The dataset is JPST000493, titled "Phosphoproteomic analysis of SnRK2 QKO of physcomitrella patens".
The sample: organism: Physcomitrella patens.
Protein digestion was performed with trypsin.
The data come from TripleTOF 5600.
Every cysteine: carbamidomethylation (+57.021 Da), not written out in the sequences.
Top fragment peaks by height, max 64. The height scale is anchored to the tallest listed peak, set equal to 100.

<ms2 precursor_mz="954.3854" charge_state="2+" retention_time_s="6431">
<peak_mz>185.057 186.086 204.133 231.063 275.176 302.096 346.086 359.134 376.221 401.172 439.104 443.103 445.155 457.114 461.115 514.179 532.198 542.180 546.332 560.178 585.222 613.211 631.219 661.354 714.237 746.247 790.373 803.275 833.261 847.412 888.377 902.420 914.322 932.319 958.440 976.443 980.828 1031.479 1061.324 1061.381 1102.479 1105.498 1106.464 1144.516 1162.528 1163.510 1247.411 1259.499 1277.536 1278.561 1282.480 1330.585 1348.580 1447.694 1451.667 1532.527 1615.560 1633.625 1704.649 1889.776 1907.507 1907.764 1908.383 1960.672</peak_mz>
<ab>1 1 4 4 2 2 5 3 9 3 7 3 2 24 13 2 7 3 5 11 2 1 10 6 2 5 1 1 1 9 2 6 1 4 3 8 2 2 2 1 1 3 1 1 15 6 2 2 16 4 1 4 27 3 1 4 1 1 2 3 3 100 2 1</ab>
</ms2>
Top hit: DDDDVADGEEGEDGLTAGK, probability 99%
Molecular formula: C74H114N20O39
Precursor error: +0.5 ppm
Intensity explained: 75%
Residues whose order the peaks leave open: G11-E12, G14-L15, G18-K19
What each peak is:
mz,ion
204.133,y2
231.063,b2
275.176,y3
302.096,DGE internal
346.086,b3
376.221,y4
443.103,b4-H2O
445.155,DDDV internal
461.115,b4
542.180,b5-H2O
546.332,y6
560.178,b5
613.211,b6-H2O
631.219,b6
661.354,y7
746.247,b7
803.275,b8
847.412,y9
932.319,b9
958.440,y10-H2O
976.443,y10
1105.498,y11
1144.516,y12-H2O
1162.528,y12
1247.411,b12
1277.536,y13
1330.585,y14-H2O
1348.580,y14
1532.527,b15
1615.560,b16-H2O
1633.625,b16
1704.649,b17
1907.764,parent